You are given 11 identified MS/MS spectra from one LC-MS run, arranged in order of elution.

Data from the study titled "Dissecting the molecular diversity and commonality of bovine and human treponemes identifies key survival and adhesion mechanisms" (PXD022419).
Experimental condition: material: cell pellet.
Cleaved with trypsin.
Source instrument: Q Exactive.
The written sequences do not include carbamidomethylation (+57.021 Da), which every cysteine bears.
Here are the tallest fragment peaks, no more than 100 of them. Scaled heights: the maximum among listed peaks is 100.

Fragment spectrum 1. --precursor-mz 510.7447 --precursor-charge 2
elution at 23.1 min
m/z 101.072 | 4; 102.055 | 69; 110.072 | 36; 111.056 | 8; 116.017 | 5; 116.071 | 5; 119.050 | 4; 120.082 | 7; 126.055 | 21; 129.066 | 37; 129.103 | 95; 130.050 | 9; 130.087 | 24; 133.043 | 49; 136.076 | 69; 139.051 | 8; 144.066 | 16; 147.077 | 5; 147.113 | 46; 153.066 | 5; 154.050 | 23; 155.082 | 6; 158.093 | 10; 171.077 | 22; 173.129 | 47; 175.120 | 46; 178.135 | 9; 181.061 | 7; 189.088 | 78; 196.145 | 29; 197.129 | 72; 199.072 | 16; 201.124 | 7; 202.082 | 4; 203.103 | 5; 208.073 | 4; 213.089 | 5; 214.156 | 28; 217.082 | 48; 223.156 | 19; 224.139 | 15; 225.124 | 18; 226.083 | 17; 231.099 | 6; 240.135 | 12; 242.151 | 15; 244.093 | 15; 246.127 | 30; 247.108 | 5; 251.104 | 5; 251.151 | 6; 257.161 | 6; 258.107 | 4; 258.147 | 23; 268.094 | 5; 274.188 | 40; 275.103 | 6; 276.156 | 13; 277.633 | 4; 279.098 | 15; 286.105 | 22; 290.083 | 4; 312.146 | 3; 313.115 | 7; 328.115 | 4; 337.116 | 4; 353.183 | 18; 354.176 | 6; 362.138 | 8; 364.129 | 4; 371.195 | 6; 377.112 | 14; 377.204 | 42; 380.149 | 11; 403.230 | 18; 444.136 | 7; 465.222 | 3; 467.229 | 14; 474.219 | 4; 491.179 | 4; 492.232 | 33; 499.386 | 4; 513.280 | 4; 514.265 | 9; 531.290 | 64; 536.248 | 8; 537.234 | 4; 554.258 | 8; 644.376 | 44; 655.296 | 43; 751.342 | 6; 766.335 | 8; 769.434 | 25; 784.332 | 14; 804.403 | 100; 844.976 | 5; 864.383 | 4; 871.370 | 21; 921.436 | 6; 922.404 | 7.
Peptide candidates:
  SECIQEVR, near certain
Backbone bonds with an ion: 7 of 7
Assignments: 101.072 Q immonium; 102.055 E immonium; 133.043 C(cam) immonium; 158.093 y1-NH3+; 175.120 y1+; 189.088 a2+; 199.072 b2-H2O+; 217.082 b2+; 257.161 y2-NH3+; 274.188 y2+; 377.112 b3+; 403.230 y3+; 467.229 y7++; 513.280 y4-H2O+; 514.265 y4-NH3+; 531.290 y4+; 644.376 y5+; 804.403 y6+
Probable co-eluting peptide: QIENSSSEYDTEK, 3+, precursor 510.56. Ions: 147.113 y1+; 242.151 b2+; 276.156 y2+; 371.195 b3+; 377.204 y3+; 492.232 y4+; 655.296 y5+; 871.370 y7+

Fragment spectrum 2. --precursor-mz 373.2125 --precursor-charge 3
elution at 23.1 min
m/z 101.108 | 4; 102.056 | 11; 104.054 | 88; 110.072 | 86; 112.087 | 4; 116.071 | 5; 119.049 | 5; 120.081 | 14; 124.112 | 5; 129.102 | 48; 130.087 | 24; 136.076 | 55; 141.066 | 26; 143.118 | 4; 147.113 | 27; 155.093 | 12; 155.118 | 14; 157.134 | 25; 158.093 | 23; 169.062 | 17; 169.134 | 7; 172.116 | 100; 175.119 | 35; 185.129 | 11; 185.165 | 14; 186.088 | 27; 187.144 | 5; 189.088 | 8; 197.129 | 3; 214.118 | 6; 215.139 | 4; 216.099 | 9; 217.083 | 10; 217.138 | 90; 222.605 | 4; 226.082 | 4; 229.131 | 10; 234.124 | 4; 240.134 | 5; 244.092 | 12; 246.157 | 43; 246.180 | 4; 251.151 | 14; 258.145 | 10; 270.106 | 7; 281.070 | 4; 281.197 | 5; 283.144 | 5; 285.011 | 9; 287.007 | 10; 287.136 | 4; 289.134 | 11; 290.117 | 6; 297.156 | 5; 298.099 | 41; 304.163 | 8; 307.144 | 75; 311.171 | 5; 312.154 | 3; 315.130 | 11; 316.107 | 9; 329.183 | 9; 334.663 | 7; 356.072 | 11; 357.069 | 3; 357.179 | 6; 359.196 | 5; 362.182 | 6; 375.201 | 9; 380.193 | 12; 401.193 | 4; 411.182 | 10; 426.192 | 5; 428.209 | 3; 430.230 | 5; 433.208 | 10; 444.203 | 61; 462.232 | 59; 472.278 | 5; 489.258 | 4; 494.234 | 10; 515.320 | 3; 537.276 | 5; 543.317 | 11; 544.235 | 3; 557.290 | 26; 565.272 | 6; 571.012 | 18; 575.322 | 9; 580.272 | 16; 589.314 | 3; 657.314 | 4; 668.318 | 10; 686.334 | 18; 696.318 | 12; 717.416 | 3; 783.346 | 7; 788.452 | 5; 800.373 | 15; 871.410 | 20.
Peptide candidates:
  KETIAISEAR, very likely
Backbone bonds with an ion: 8 of 9
Assignments: 101.108 a1+; 102.056 E immonium; 112.087 R-NH3 immonium; 158.093 y1-NH3+; 175.119 y1+; 229.131 y2-NH3+; 240.134 b2-H2O+; 246.157 y2+; 258.145 b2+; 359.196 b3+; 375.201 y3+; 462.232 y4+; 472.278 b4+; 515.320 a5+; 543.317 b5+; 575.322 y5+
Probable co-eluting peptide: MIANELHCK, 3+, precursor 372.52. Ions: 147.113 y1+; 307.144 y2+; 444.203 y3+; 557.290 y4+; 686.334 y5+; 800.373 y6+; 871.410 y7+

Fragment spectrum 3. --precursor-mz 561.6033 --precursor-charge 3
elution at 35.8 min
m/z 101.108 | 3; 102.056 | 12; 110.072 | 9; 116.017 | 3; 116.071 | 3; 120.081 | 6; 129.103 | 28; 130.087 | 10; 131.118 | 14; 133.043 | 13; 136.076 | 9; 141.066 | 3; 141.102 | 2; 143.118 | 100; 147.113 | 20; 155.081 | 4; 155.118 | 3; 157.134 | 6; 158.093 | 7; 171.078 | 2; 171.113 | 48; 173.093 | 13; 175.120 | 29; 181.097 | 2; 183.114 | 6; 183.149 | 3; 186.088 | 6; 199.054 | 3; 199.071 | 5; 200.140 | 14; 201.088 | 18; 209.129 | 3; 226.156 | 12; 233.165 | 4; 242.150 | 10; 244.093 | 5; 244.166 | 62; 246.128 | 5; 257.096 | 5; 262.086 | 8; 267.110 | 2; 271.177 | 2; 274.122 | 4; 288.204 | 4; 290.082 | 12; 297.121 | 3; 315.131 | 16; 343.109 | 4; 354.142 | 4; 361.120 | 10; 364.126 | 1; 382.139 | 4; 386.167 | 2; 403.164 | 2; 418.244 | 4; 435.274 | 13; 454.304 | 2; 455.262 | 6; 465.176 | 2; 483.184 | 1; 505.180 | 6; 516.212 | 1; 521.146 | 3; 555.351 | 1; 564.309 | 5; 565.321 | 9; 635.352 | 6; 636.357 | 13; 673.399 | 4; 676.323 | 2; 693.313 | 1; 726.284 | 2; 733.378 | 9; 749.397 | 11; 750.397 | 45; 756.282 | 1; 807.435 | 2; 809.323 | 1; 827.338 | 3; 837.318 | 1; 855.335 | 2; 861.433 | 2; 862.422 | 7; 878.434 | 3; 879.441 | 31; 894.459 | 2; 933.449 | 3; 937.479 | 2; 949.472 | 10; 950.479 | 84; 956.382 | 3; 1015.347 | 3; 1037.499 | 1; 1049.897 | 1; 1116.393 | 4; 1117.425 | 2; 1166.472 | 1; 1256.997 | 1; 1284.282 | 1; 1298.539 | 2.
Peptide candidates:
  ICEACIEHDTPIPK, very likely
Backbone bonds with an ion: 7 of 13
Assignments: 101.108 K immonium; 102.056 E immonium; 110.072 H immonium; 129.103 y1-H2O+; 130.087 y1-NH3+; 133.043 C(cam) immonium; 147.113 y1+; 226.156 y2-H2O+; 244.166 y2+; 246.128 a2+; 274.122 b2+; 403.164 b3+; 454.304 y4+; 555.351 y5+; 807.435 y7+
Probable co-eluting peptide: AVAENAEFIR, 2+, precursor 560.30. Ions: 171.113 b2+; 175.120 y1+; 242.150 b3+; 288.204 y2+; 435.274 y3+; 635.352 y5+; 749.397 y6+; 878.434 y7+; 949.472 y8+

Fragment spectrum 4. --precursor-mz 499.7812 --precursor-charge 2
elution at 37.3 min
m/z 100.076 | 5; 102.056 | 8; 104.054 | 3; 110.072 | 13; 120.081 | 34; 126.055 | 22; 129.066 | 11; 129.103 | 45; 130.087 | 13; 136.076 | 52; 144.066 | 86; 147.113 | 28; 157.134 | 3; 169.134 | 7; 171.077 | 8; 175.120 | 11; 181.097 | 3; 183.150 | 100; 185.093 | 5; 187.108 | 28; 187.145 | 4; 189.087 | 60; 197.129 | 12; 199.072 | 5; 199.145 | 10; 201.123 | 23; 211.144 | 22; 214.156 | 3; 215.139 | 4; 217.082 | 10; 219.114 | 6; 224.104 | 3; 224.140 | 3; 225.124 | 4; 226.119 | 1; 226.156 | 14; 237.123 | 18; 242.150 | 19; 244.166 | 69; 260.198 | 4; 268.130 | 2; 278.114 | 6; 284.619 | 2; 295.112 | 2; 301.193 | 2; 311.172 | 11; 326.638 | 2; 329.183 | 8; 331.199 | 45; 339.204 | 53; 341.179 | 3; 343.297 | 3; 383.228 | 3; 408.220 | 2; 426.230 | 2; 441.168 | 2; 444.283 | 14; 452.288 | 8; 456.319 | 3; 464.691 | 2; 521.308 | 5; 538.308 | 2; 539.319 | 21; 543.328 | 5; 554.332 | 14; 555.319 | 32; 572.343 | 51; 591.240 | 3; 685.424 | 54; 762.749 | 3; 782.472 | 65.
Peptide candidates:
  DTPIQLSPK, near certain
Backbone bonds with an ion: 7 of 8
Assignments: 129.103 y1-H2O+; 130.087 y1-NH3+; 147.113 y1+; 189.087 a2+; 199.072 b2-H2O+; 217.082 b2+; 226.156 y2-H2O+; 244.166 y2+; 311.172 QLS-H2O internal; 329.183 QLS internal; 331.199 y3+; 339.204 PIQ internal; 383.228 y7-NH3++; 444.283 y4+; 452.288 PIQL internal; 539.319 PIQLS internal; 554.332 y5-H2O+; 555.319 y5-NH3+; 572.343 y5+; 685.424 y6+

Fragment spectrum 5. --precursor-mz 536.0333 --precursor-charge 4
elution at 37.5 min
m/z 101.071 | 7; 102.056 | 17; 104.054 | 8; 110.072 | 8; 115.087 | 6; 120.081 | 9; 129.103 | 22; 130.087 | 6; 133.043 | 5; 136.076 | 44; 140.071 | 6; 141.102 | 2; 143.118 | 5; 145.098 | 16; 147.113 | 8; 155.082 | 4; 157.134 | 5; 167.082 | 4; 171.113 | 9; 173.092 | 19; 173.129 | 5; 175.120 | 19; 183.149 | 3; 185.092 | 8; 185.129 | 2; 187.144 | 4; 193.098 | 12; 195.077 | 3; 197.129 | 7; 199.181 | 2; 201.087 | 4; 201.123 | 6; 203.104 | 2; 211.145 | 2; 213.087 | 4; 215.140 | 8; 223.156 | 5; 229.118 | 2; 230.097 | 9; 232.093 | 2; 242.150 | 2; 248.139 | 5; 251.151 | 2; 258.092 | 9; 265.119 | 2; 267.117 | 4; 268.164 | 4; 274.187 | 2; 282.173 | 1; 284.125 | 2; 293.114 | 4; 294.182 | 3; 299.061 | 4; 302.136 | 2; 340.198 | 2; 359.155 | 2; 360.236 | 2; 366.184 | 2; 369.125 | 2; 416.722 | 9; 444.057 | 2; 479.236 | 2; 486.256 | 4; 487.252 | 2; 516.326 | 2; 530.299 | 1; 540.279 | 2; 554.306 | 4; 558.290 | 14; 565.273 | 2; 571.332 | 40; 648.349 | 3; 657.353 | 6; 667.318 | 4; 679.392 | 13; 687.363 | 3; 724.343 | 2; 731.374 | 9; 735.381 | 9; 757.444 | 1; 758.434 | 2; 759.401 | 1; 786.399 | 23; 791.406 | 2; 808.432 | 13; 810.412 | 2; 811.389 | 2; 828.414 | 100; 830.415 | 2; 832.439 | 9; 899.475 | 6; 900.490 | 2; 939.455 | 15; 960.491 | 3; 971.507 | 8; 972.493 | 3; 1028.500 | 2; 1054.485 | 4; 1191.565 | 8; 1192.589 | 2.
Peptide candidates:
  KAGTEAVELLTAEPCPNGKR, near certain
Backbone bonds with an ion: 14 of 19
Assignments: 102.056 E immonium; 120.081 b3-H2O++; 133.043 C(cam) immonium; 175.120 y1+; 284.125 TEA-H2O internal; 302.136 TEA internal; 340.198 b4-H2O+; 359.155 AGTE internal; 360.236 y3+; 366.184 y6++; 479.236 y8++; 487.252 b5+; 540.279 b6-H2O+; 554.306 y5-NH3+; 558.290 b6+; 565.273 y10++; 571.332 y5+; 648.349 b13-H2O++; 657.353 b7+; 731.374 y6+; 786.399 b8+; 811.389 y7-NH3+; 828.414 y7+; 899.475 b9+; 939.455 y8-H2O+; 971.507 y18++; 1028.500 y9+

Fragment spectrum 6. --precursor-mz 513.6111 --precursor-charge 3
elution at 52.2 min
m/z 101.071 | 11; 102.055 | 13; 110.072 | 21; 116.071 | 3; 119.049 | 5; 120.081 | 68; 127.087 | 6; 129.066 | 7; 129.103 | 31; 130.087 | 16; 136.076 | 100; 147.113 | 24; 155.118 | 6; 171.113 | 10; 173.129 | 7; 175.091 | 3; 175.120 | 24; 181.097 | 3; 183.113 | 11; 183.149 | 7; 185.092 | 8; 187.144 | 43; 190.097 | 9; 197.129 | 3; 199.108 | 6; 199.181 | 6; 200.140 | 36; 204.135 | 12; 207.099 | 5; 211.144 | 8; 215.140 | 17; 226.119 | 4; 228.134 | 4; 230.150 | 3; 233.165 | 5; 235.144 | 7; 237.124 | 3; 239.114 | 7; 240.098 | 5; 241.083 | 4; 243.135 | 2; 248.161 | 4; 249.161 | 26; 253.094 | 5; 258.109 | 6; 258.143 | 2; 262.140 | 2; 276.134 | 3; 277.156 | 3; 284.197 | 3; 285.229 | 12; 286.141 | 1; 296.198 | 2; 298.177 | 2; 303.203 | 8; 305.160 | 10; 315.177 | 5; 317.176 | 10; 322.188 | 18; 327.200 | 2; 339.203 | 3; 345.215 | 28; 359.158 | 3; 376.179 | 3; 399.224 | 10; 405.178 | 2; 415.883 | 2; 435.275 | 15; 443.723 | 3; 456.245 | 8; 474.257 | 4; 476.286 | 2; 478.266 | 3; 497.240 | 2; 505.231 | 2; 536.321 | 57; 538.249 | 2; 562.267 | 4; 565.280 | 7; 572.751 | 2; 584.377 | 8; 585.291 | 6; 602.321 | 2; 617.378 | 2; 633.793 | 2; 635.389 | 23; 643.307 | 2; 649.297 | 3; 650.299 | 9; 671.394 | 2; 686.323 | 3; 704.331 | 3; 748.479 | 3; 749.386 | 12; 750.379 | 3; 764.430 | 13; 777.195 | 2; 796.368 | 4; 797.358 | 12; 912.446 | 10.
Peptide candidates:
  TITTPLYFQEPTK, near certain
Backbone bonds with an ion: 8 of 12
Assignments: 101.071 Q immonium; 102.055 E immonium; 116.071 y2-NH3++; 120.081 F immonium; 129.103 y1-H2O+; 130.087 y1-NH3+; 136.076 Y immonium; 147.113 y1+; 187.144 a2+; 197.129 b2-H2O+; 215.140 b2+; 230.150 y2-H2O+; 248.161 y2+; 298.177 b3-H2O+; 327.200 y3-H2O+; 345.215 y3+; 399.224 b4-H2O+; 405.178 FQE internal; 456.245 y4-H2O+; 474.257 y4+; 585.291 y5-NH3+; 602.321 y5+; 749.386 y6+; 912.446 y7+

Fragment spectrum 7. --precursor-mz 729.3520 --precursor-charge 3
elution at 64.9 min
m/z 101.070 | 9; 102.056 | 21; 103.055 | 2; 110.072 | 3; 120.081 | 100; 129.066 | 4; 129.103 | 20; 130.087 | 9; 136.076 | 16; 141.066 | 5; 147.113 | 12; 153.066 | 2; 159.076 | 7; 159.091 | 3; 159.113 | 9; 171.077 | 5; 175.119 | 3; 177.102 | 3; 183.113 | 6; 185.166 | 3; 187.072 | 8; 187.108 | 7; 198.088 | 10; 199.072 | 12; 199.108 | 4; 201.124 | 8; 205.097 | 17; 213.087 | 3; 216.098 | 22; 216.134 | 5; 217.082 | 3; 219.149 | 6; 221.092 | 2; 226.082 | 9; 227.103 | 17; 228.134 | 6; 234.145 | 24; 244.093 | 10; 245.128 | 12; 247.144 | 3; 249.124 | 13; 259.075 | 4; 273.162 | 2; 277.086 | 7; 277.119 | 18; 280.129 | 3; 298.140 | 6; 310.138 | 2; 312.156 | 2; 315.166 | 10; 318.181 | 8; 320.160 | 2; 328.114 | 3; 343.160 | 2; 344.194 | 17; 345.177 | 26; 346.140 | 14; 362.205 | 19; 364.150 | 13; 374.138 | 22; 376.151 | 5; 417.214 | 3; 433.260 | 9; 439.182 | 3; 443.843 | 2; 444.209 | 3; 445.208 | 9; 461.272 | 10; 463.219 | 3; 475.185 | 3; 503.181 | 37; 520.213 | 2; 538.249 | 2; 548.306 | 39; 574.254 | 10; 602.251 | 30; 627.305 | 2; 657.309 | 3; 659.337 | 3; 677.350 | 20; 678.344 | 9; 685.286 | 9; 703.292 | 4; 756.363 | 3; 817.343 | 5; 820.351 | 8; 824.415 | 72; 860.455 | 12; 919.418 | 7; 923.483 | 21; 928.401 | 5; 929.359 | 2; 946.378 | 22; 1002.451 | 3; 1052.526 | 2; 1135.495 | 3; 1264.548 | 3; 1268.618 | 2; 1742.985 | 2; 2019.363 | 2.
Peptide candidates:
  FGIPEM(ox)EVTNEVFESVQSK, near certain
Backbone bonds with an ion: 13 of 18
Assignments: 101.070 Q immonium; 102.056 E immonium; 120.081 F immonium; 129.103 y1-H2O+; 130.087 y1-NH3+; 147.113 y1+; 159.113 SV-CO internal; 177.102 a2+; 183.113 VT-H2O internal; 187.108 SV internal; 198.088 TN-H2O internal; 199.072 ES-H2O internal; 199.108 PE-CO internal; 201.124 VT internal; 205.097 b2+; 216.098 TN internal; 216.134 y2-H2O+; 217.082 ES internal; 219.149 VF-CO internal; 226.082 NE-H2O internal; 227.103 PE internal; 228.134 VQ internal; 234.145 y2+; 244.093 NE internal; 247.144 VF internal; 249.124 FE-CO internal; 259.075 EM(ox)-H2O internal; 277.086 EM(ox) internal; 277.119 FE internal; 315.166 VTN internal; 318.181 b3+; 343.160 NEV internal; 344.194 y3-H2O+; 345.177 y3-NH3+; 346.140 FES-H2O internal; 362.205 y3+; 364.150 FES internal; 374.138 PEM(ox) internal; 444.209 EVTN internal; 461.272 y4+; 463.219 VFES internal; 503.181 PEM(ox)E internal; 548.306 y5+; 602.251 PEM(ox)EV internal; 659.337 y6-H2O+; 677.350 y6+; 703.292 PEM(ox)EVT internal; 820.351 b7+; 824.415 y7+; 919.418 b8+; 923.483 y8+; 1052.526 y9+

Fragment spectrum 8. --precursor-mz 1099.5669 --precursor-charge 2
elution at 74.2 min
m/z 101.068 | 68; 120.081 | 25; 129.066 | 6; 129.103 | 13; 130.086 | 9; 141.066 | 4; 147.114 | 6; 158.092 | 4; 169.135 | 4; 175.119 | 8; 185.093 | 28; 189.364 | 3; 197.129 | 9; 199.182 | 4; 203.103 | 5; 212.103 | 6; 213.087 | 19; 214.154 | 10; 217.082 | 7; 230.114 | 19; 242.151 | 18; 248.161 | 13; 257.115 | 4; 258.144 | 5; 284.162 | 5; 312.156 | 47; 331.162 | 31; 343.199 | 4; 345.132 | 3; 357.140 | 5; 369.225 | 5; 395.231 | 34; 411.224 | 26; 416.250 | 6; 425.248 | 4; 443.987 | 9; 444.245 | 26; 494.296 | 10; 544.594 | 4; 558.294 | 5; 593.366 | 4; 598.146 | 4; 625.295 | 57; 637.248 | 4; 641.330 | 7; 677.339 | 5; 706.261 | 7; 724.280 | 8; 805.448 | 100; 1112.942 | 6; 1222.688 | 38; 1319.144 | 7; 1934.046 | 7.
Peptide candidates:
  TTQILSDFDTSAIPDVVFTK, very likely
Backbone bonds with an ion: 9 of 19
Assignments: 120.081 F immonium; 129.103 y1-H2O+; 130.086 y1-NH3+; 147.114 y1+; 185.093 b2-H2O+; 203.103 b2+; 248.161 y2+; 312.156 PDV internal; 331.162 b3+; 343.199 TQI internal; 395.231 y3+; 411.224 PDVV internal; 416.250 a4+; 444.245 b4+; 494.296 y4+; 558.294 PDVVF internal; 593.366 y5+; 805.448 y7+

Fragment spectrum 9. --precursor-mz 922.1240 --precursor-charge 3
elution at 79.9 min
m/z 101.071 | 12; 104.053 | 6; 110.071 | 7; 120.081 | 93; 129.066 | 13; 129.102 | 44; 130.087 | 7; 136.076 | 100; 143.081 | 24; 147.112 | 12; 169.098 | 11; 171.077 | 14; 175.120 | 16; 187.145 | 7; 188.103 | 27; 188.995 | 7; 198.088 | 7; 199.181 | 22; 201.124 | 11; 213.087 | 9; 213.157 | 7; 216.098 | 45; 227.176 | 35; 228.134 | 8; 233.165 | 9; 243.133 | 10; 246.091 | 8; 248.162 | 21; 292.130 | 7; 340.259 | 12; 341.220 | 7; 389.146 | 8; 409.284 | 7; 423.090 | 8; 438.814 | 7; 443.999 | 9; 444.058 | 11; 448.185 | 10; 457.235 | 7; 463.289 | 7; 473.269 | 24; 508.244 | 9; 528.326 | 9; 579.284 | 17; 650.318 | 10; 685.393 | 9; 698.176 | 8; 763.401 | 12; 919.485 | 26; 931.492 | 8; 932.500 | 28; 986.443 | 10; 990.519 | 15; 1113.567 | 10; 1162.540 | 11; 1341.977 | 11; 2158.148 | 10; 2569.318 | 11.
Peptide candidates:
  NTYSIEYKQNEGSFLAGVLAAEMTK, very likely
Backbone bonds with an ion: 9 of 24
Assignments: 101.071 Q immonium; 104.053 M immonium; 120.081 F immonium; 129.066 AG internal; 129.102 y1-H2O+; 130.087 y1-NH3+; 136.076 Y immonium; 143.081 AA internal; 147.112 y1+; 188.103 a2+; 198.088 b2-H2O+; 201.124 SI internal; 216.098 b2+; 228.134 AGV internal; 243.133 IE internal; 248.162 y2+; 292.130 GSF internal; 341.220 LAGV internal; 448.185 b4-H2O+; 508.244 y4+; 579.284 b5+; 650.318 y6+; 763.401 y7+; 919.485 y9+; 990.519 y10+

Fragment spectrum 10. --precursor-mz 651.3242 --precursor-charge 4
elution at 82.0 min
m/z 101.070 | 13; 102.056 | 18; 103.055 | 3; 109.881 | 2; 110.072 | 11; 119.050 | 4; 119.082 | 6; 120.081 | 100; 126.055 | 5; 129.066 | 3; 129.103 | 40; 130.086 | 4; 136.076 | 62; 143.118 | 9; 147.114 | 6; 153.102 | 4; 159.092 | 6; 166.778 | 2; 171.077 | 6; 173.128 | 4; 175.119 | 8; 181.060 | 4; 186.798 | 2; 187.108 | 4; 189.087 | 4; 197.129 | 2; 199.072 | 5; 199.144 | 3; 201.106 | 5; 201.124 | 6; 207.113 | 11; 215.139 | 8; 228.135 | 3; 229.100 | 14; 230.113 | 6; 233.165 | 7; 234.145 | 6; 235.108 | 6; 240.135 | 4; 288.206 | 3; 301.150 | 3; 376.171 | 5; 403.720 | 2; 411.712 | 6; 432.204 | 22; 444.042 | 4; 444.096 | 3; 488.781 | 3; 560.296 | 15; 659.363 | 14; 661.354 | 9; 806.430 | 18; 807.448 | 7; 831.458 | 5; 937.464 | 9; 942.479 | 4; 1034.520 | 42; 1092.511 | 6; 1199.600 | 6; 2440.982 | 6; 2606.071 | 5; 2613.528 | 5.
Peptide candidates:
  ESFITQAEKELEYPMFVKPCR, very likely
Backbone bonds with an ion: 7 of 20
Assignments: 101.070 Q immonium; 102.056 a1+; 120.081 F immonium; 136.076 Y immonium; 175.119 y1+; 189.087 a2+; 197.129 IT-H2O internal; 199.072 b2-H2O+; 201.106 PM-CO internal; 207.113 SF-CO internal; 215.139 IT internal; 229.100 PM internal; 230.113 TQ internal; 235.108 SF internal; 301.150 TQA internal; 376.171 PMF internal; 403.720 y6++; 432.204 y3+; 560.296 y4+; 659.363 y5+; 806.430 y6+; 937.464 y7+; 1034.520 b9+

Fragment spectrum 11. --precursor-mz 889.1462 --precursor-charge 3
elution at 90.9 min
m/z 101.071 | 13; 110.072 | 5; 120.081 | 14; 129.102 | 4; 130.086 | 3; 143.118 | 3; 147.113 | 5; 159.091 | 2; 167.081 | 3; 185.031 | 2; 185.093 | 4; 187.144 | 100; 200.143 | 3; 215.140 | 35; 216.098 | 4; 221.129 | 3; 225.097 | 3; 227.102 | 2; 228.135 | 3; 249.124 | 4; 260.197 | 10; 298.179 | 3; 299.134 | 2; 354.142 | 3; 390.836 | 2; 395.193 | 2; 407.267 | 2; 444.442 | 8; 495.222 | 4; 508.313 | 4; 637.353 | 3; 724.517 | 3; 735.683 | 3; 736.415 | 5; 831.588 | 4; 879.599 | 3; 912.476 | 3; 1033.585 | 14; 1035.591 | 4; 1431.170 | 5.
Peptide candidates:
  TLLNTTFFLSHELDPSLVETFLK, very likely
Backbone bonds with an ion: 8 of 22
Assignments: 110.072 H immonium; 120.081 F immonium; 129.102 y1-H2O+; 130.086 y1-NH3+; 147.113 y1+; 167.081 PS-H2O internal; 185.093 PS internal; 187.144 a2+; 215.140 b2+; 216.098 NT internal; 221.129 TF-CO internal; 225.097 SH internal; 228.135 LN internal; 249.124 TF internal; 260.197 y2+; 354.142 SHE internal; 407.267 y3+; 495.222 HELD internal; 508.313 y4+; 637.353 y5+; 736.415 y6+; 1033.585 y9+